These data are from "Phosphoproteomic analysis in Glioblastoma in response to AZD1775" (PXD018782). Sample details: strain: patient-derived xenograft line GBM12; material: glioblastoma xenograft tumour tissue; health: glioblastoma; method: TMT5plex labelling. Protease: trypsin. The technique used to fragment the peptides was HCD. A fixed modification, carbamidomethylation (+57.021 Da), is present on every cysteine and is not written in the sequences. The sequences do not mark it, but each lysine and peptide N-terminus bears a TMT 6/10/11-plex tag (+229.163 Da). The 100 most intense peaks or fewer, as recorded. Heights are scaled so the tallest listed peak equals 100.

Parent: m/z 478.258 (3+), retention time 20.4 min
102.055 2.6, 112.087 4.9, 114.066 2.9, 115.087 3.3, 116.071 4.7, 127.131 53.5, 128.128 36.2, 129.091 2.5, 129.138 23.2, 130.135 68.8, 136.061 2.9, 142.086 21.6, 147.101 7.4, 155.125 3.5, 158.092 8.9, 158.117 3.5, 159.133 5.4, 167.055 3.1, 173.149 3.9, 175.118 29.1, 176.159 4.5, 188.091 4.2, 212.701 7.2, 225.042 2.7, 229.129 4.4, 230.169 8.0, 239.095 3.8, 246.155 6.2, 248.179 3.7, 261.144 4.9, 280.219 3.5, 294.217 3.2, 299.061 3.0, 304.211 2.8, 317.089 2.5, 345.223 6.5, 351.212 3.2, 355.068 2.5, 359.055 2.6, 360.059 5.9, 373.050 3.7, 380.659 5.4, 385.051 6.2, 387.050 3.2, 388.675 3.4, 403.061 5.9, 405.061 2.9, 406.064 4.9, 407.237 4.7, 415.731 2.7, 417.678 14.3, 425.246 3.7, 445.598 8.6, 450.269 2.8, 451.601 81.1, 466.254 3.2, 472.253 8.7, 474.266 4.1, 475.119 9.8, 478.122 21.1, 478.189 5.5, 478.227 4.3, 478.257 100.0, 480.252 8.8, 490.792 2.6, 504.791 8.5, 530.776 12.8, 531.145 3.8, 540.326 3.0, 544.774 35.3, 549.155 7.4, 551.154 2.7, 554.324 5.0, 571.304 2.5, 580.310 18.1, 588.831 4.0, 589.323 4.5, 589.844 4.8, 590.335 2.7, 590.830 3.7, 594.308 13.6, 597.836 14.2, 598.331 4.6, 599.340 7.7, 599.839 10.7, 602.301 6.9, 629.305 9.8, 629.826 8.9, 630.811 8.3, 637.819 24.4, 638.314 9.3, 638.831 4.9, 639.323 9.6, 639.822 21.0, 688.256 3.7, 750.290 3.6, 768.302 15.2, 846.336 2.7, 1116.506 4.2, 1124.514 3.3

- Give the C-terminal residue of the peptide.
  R (arginine).

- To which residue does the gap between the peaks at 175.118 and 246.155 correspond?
  The residue mass of alanine (A) is 71.037, which matches the gap of 71.037.

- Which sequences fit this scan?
  KY(ph)EEVAR, probability 99%

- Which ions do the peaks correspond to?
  [(102.06, "E immonium"), (112.09, "R-NH3 immonium"), (127.13, "reporter ion"), (128.13, "reporter ion"), (129.14, "reporter ion"), (130.14, "reporter ion"), (158.09, "y1-NH3"), (175.12, "y1"), (229.13, "y2-NH3"), (230.17, "tag ion"), (246.16, "y2"), (294.22, "b1++"), (345.22, "y3"), (415.73, "b2++"), (445.60, "prec-H3PO4+++"), (472.25, "prec-H2O+++"), (474.27, "y4"), (478.26, "prec+++"), (480.25, "b3++"), (544.77, "b4++"), (594.31, "b5++"), (629.83, "b6++"), (846.34, "y6")]

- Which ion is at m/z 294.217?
  What appears at m/z 294.217 is b1++, namely the first residue (K), charge 2+.